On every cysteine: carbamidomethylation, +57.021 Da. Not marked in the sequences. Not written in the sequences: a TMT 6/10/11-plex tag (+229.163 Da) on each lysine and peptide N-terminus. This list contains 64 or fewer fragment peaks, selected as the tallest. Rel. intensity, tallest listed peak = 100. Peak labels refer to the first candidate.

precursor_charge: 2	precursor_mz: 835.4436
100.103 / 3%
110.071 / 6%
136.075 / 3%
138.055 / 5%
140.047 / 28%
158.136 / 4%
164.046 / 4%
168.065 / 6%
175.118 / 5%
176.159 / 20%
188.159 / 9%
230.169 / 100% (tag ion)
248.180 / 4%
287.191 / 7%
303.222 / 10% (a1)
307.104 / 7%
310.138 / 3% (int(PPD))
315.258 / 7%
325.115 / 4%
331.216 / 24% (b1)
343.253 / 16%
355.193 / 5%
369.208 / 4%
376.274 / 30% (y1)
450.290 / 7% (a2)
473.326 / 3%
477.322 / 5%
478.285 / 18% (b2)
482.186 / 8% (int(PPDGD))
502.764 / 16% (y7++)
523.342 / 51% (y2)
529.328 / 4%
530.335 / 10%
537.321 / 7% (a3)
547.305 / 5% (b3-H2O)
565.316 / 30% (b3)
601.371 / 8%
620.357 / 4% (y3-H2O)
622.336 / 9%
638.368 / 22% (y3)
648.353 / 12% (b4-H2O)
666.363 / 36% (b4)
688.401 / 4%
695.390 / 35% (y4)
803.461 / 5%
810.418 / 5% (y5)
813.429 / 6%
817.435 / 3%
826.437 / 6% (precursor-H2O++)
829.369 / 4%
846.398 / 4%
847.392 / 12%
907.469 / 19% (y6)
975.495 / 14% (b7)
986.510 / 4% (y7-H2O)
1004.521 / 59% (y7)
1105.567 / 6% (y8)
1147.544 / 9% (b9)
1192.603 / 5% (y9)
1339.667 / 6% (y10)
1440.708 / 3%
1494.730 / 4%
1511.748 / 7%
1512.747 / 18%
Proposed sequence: TFSTPPDGDFK, 0.99
Mods: only the fixed ones | Elemental formula: C71[13C]8H118N14[15N]2O23 | Calculated monoisotopic mass: 1668.8765 Da | Error: -2.3 ppm | Matched intensity: 68% | Protein match: 2-oxoglutarate dehydrogenase complex component E1 (NEMVEDRAFT_v1g189628, A7SGK7) | Position in protein: 553-563 | Organism: Nematostella vectensis | Neutral mass: 1668.873 Da

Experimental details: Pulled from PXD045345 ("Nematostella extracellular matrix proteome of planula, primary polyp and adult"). The sample comes from Nematostella vectensis. Recorded for this sample: material: decellularized mesoglea (extracellular matrix). The peptides come from proteins digested with trypsin. MS instrument: Q Exactive.